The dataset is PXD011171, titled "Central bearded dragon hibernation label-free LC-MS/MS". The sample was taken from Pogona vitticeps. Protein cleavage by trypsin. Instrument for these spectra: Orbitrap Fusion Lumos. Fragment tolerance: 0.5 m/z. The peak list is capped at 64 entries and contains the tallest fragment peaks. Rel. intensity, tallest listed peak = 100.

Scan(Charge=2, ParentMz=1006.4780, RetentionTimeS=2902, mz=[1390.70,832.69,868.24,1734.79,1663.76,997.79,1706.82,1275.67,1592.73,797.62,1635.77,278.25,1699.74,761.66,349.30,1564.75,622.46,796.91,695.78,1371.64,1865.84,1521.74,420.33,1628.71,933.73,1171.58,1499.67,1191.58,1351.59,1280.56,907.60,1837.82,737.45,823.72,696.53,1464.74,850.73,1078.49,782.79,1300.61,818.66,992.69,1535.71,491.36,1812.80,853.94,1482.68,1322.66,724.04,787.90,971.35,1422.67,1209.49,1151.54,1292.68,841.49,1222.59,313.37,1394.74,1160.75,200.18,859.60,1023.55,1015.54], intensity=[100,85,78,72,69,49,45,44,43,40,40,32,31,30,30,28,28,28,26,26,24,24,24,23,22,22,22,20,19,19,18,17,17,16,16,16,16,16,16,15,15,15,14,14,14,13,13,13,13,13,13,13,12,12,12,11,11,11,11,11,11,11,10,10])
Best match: AKLAEQAERYDDMAAAMK, near certain
Modified residues: none
Formula: C84H138N24O29S2
Precursor mass error: -4.4 ppm
Explained intensity: 71%
Bond coverage: 16 of 17
Taxon: Pogona vitticeps
Measured neutral mass: 2010.941 Da
What each peak is:
278.25  y2 +MK
349.30  y3 +A
420.33  y4 +A
491.36  y5 +A
622.46  y6 +M
737.45  y7 +D
1015.54  y9 +YD
1171.58  y10 +R
1300.61  y11 +E
1371.64  y12 +A
1499.67  y13 +Q
1628.71  y14 +E
1699.74  y15 +A
850.73  y15^2
1812.80  y16 +L
200.18  b2 +AK
313.37  b3 +L
841.49  b8
1160.75  b10 +RY
1275.67  b11 +D
1390.70  b12 +D
1521.74  b13 +M
761.66  b13^2
1592.73  b14 +A
796.91  b14^2
1663.76  b15 +A
832.69  b15^2
1734.79  b16 +A
868.24  b16^2
1865.84  b17 +M
1482.68  y13-17
1564.75  a14
1635.77  a15
1706.82  a16
997.79  parent-18^2